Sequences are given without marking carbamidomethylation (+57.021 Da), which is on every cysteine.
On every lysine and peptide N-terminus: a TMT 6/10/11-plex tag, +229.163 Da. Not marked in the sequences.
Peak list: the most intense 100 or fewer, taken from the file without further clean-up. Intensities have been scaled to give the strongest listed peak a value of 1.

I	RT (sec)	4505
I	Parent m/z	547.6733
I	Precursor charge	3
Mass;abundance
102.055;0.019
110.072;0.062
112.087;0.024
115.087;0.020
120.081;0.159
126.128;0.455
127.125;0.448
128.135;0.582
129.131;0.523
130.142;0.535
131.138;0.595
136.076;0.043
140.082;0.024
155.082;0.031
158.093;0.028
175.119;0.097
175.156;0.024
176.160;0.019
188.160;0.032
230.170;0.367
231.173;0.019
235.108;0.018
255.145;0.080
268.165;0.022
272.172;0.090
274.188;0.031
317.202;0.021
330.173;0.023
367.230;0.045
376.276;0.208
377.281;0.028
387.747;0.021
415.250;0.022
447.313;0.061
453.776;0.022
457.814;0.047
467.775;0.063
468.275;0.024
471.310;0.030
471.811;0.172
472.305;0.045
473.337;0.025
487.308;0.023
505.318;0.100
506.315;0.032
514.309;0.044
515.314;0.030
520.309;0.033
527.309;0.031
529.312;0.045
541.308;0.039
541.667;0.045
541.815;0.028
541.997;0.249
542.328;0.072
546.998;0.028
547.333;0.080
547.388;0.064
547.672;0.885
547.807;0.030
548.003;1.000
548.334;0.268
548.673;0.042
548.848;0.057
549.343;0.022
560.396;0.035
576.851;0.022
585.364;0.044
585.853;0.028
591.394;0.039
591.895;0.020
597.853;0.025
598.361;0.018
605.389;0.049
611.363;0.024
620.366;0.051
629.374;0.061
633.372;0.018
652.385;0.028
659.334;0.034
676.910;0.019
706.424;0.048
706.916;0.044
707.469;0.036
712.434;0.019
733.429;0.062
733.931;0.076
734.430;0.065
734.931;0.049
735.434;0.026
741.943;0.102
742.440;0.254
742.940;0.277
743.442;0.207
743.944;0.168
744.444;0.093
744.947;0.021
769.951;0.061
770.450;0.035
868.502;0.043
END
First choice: SMKEFLAK
How sure: 0.99
Other contenders: none
PTMs: only the fixed ones | Elemental formula: C67[13C]12H132N13[15N]3O18S | Calculated monoisotopic mass: 1639.9940 Da | Explained intensity: 64% | Bond coverage: 5 of 7 | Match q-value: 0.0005 | Protein: Isoform 4 of cAMP-dependent protein kinase catalytic subunit beta (Prkacb, P68181-4) | Neutral mass: 1639.998 Da
Fragment matches: precursor(3+)+i = 548.003 | precursor(3+) = 547.672 | reporter = 131.138 | reporter = 128.135 | reporter = 130.142 | reporter = 129.131 | reporter = 126.128 | reporter = 127.125 | tag ion = 230.170 | precursor(3+)+2i = 548.334 | precursor-NH3(3+) = 541.997 | y1 = 376.276 | immonium F = 120.081 | precursor-NH3(3+)+i = 542.328 | b4(2+) = 467.775 | y2 = 447.313 | precursor-H2O(3+) = 541.667 | precursor(3+)+3i = 548.673 | b5(2+) = 541.308 | y4 = 707.469 | y3 = 560.396 | y1+i = 377.281 | b6(2+) = 597.853 | b4(2+)+i = 468.275 | b1 = 317.202 | immonium E = 102.055 | tag ion+i = 231.173 | b7(2+) = 633.372

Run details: organism=Mus musculus. Enzyme: trypsin. Instrument used: Q Exactive.